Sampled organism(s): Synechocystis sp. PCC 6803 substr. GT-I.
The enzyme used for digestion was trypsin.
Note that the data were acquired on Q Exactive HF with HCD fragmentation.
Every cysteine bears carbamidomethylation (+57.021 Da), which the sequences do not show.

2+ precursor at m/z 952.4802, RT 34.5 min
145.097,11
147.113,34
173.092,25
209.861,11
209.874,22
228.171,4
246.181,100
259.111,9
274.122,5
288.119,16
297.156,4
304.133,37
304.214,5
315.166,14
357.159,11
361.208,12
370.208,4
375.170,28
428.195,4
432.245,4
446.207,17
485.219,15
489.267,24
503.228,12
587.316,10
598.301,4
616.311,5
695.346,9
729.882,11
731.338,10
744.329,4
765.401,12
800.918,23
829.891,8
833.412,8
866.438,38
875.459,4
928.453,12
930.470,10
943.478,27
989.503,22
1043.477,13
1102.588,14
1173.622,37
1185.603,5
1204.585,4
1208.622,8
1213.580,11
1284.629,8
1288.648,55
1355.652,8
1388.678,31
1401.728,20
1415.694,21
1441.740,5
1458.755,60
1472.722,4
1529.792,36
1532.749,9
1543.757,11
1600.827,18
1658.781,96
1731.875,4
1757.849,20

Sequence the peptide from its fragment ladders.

With m/z 952.4802 and charge 2+, the precursor has a neutral mass of 1902.946 Da.

The y series is read from the C-terminus and starts from water plus a proton (19.018):
y1 147.113: +128.095 = K
y2 246.181: +99.068 = V
y3 361.208: +115.027 = D
y4 432.245: +71.037 = A
y5 489.267: +57.022 = G
y 875.459: +386.192 = an unresolved gap
y 989.503: +114.044 = N
y 1102.588: +113.085 = L/I
y 1173.622: +71.034 = A
y 1288.648: +115.026 = D
y 1401.728: +113.080 = L/I
y 1458.755: +57.027 = G
y 1529.792: +71.037 = A
y 1600.827: +71.035 = A
y 1731.875: +131.048 = M
From: last y ion; to: whole peptide (MH+); difference: 172.08 = a gap consistent with A + T

b series, reading in from the N-terminus, initial value a proton (1.007):
b2 173.092: +172.085 = a gap consistent with A + T
b3 304.133: +131.041 = M
b4 375.170: +71.037 = A
b5 446.207: +71.037 = A
b6 503.228: +57.021 = G
b7 616.311: +113.083 = L/I
b8 731.338: +115.027 = D
b 1185.603: +454.265 = an unresolved gap
b 1415.694: +230.091 = a gap consistent with E + T, or M + V
b 1472.722: +57.028 = G
b 1543.757: +71.035 = A
b 1658.781: +115.024 = D
b 1757.849: +99.068 = V
Subtract the last b ion from the whole peptide (MH+, less water): 128.09 = K

Between the cleavages of b 1185.603 and y 875.459, by the precursor mass: 156.10 = R

Sequence with mass gaps: <gap 172.085>MAAGLDALNR<gap 230.091>GADVK. L is written for L/I.

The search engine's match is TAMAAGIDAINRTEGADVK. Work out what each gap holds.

TA accounts for the 172.085 gap (calc. 172.085).
TE accounts for the 230.091 gap (calc. 230.090).
Total: 1902.947 Da calculated, 1902.946 Da from the precursor.

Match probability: 99%
Peaks accounted for:
mz,ion
147.113,y1
246.181,y2
361.208,y3
432.245,y4
489.267,y5
875.459,y8
989.503,y9
1102.588,y10
1173.622,y11
587.316,y11++
1288.648,y12
1401.728,y13
1458.755,y14
729.882,y14++
1529.792,y15
765.401,y15++
1600.827,y16
800.918,y16++
1731.875,y17
866.438,y17++
173.092,b2
304.133,b3
375.170,b4
446.207,b5
503.228,b6
616.311,b7
731.338,b8
1185.603,b12
1415.694,b14
1472.722,b15
1543.757,b16
1658.781,b17
829.891,b17++
1757.849,b18
228.171,y2-H2O
1441.740,y14-NH3
357.159,b4-H2O
428.195,b5-H2O
485.219,b6-H2O
598.301,b7-H2O
145.097,a2
943.478,p-H2O++
274.122,int AMA
288.119,int TEG